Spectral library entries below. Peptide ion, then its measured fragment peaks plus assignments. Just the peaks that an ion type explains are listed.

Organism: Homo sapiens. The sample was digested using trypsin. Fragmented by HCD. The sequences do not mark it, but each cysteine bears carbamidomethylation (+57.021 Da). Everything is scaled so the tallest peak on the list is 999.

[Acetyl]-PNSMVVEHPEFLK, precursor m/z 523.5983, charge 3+
102.056:37 imm. E, 104.053:80 imm. M, 110.071:294 imm. H, 112.076:999 a1, 120.081:55 imm. F, 129.102:168 y1-H2O, 130.086:128 y1-NH3, 147.113:166 y1, 191.083:38 int(SM-CO), 202.082:48 int(NS)
219.080:73 int(SM), 226.119:34 a2, 227.104:56 int(PE), 236.102:38 b2-H2O, 254.114:109 b2, 260.198:52 y2, 318.147:44 int(SMV), 323.135:39 b3-H2O, 333.124:71 int(NSM), 341.147:87 b3
374.174:107 int(PEF), 385.715:70 y6^2, 407.266:64 y3, 432.190:34 int(NSMV), 472.187:94 b4, 487.255:45 int(PEFL), 499.770:84 y8^2, 517.599:58 p-H2O^3, 517.926:79 p-NH3^3, 549.303:84 y9^2
571.255:157 b5, 581.760:47 b10^2, 614.823:60 y10^2, 633.362:379 y5, 655.300:51 b11^2, 658.340:144 y11^2, 706.850:49 y12-NH3^2, 715.362:99 y12^2, 770.422:137 y6, 899.464:184 y7
998.534:237 y8, 1097.601:104 y9
Assignment confidence: secure

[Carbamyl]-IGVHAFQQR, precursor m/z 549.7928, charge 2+
101.071:24 imm. Q, 110.071:448 imm. H, 120.081:83 imm. F, 129.102:293 a1, 157.097:88 b1, 175.119:247 y1, 209.103:100 int(HA), 214.118:170 b2, 237.134:63 int(VH), 285.191:52 a3
294.155:62 int(GVH), 303.177:44 y2, 365.192:51 int(GVHA), 393.703:999 y6^2, 431.237:88 y3, 443.236:71 y7^2, 450.245:56 b4, 454.229:44 b8-NH3^2, 471.748:354 y8^2, 541.277:56 p-NH3^2
578.304:409 y4, 649.340:685 y5, 786.398:480 y6, 942.489:99 y8
Assignment confidence: secure

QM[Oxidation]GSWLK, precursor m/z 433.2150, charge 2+
101.071:123 a1, 129.102:535 y1-H2O, 130.086:620 y1-NH3, 147.113:840 y1, 159.091:295 imm. W, 242.186:34 y2-H2O, 259.074:283 b2-NH3, 260.196:334 y2, 313.130:161 int(GSW-H2O), 316.096:76 b3-NH3
331.140:191 int(GSW), 402.144:30 b4-H2O, 403.128:77 b4-NH3, 424.210:412 p-H2O^2, 444.224:35 int(GSWL), 446.276:168 y3, 533.308:86 y4, 572.316:70 y5-H2O, 588.223:195 b5-H2O, 590.329:999 y5
701.308:89 b6-H2O, 737.366:66 y6
Assignment confidence: secure

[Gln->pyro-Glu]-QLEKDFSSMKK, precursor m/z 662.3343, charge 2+
101.108:24 imm. K, 102.055:78 imm. E, 104.053:38 imm. M, 120.081:29 imm. F, 129.102:999 y1-H2O, 130.086:158 y1-NH3, 147.113:297 y1, 197.128:75 a2, 225.123:34 b2, 240.134:121 int(EK-H2O)
257.197:37 y2-H2O, 258.145:26 int(EK), 260.143:53 int(MK), 275.207:117 y2, 406.248:24 y3, 482.259:22 b4, 485.753:69 y8^2, 493.280:22 y4, 541.270:45 y9-H2O^2, 550.276:26 y9^2
579.274:50 b5-H2O, 580.315:73 y5, 597.288:155 b5, 653.327:83 p-H2O^2, 653.828:88 p-H2O^2 13C, 727.383:87 y6, 744.354:54 b6, 813.382:21 b7-H2O, 824.392:37 y7-H2O, 825.376:22 y7-NH3
842.406:171 y7, 970.507:38 y8, 1049.461:23 b9, 1177.546:49 b10
Assignment confidence: secure

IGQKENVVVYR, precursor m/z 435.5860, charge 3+
136.077:78 imm. Y, 143.119:113 a2, 171.114:90 b2, 175.120:380 y1, 338.186:416 y2, 437.253:999 y3, 503.788:82 y8^2, 536.325:833 y4, 558.816:84 y9-H2O^2, 587.818:92 y10-NH3^2
588.317:119 y10-NH3^2 13C, 596.335:397 y10^2, 670.355:382 b6, 749.437:264 y6, 769.427:144 b7, 878.484:350 y7, 1006.569:132 y8
Assignment confidence: secure